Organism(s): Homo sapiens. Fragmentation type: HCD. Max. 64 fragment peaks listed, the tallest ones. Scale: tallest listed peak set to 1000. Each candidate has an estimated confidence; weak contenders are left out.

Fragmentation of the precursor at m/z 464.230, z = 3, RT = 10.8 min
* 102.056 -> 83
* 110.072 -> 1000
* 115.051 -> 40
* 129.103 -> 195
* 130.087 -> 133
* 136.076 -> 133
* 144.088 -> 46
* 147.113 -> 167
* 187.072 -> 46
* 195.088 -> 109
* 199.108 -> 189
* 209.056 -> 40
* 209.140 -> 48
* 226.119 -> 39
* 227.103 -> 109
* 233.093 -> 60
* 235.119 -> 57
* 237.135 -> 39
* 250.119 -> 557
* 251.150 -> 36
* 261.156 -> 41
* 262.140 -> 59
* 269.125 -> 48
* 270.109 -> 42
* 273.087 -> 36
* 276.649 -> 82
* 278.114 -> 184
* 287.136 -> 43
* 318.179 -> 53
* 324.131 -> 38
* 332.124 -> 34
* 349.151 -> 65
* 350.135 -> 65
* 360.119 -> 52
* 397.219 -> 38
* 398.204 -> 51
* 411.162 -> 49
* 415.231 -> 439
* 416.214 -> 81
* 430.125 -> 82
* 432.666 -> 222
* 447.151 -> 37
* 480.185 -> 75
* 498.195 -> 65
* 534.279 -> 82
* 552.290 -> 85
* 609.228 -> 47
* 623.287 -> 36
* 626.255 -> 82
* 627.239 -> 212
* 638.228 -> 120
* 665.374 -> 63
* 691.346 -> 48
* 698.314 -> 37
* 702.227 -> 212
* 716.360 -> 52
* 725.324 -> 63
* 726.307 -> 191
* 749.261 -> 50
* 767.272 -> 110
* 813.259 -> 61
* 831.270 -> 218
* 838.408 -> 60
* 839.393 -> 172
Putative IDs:
* HGESSQ(deam)VLHPGNK, very strong
Molecular formula: C58H91N19O21 | Monoisotopic mass: 1389.6637 Da | Explained intensity: 52% | Bond coverage: 11 of 12 | Source protein: Alpha-1B-glycoprotein (A1BG, P04217) | Location: 215-227 | Species: Homo sapiens | Observed mass: 1389.668 Da
Annotation: {"immonium H": 110.072, "y(4)": 415.231, "b(6)": 627.239, "y(1)-H2O": 129.103, "b(7)": 726.307, "b(8)": 839.393, "y(1)": 147.113, "y(1)-NH3": 130.087, "b(2)": 195.088, "y(5)": 552.290, "immonium E": 102.056, "y(10)^2": 534.279, "y(5)^2": 276.649, "b(5)-H2O": 480.185, "b(5)": 498.195, "y(6)": 665.374, "internal-HP": 235.119, "y(3)": 318.179, "y(4)-NH3": 398.204, "b(4)": 411.162, "internal-PGN": 269.125, "b(6)-H2O": 609.228, "internal-GE": 187.072, "y(2)": 261.156, "y(4)-H2O": 397.219, "b(3)": 324.131, "a(7)": 698.314, "internal-LH": 251.150}